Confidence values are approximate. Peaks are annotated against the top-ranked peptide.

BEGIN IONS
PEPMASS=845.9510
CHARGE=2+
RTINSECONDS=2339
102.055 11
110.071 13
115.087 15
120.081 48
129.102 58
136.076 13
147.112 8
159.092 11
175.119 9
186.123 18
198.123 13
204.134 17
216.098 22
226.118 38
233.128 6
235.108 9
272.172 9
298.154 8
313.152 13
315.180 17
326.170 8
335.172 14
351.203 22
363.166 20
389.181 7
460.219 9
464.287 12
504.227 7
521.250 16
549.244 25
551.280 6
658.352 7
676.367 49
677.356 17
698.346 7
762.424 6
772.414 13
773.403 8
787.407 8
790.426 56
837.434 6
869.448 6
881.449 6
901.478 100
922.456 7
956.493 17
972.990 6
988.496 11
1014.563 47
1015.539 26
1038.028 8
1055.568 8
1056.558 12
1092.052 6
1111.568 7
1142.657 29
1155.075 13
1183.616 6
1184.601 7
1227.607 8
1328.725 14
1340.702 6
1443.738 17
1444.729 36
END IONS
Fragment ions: 147.112: y1, 204.134: y2, 351.203: y3, 464.287: y4, 676.367: y6, 901.478: y8, 1014.563: y9, 1142.657: y10, 1328.725: y11, 216.098: b3, 363.166: b4, 549.244: b5, 790.426: b7, 1015.539: b9, 1227.607: b11, 1340.702: b12, 129.102: y1-H2O, 186.123: y2-H2O, 658.352: y6-H2O, 772.414: b7-H2O, 773.403: b7-NH3, 335.172: a4, 521.250: a5, 837.434: parent-NH3++, 198.123: int. PQ-CO, 226.118: int. PQ, 315.180: int. WK, 326.170: int. PDL, 551.280: int. PQPDL, 698.346: int. PQPDLF, 120.081: imm(F), 159.092: imm(W)
Candidates, best first:
1) SGAFWKLPQPDLFGK 99%
Chemical formula: C82H119N19O20 | Mass error: -0.3 ppm | Bonds covered: 10 of 14 | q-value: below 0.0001 | Source protein: Peptidase C39-like domain-containing protein (Amuc_0690, B2UPZ2) | Protein's organism: Akkermansia muciniphila | Residues whose order the peaks leave open: S1-A3, P8-Q9, P10-D11

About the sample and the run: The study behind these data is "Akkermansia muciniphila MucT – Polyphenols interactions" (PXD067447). Taxon: Akkermansia muciniphila ATCC BAA-835. Sample details: strain: MucT (ATCC BAA-835); material: cells; medium: basal medium; treatment: vehicle control; time: 21 h. Cleaved with trypsin. Fragmentation was carried out by HCD, with Orbitrap Exploris 480 as the instrument.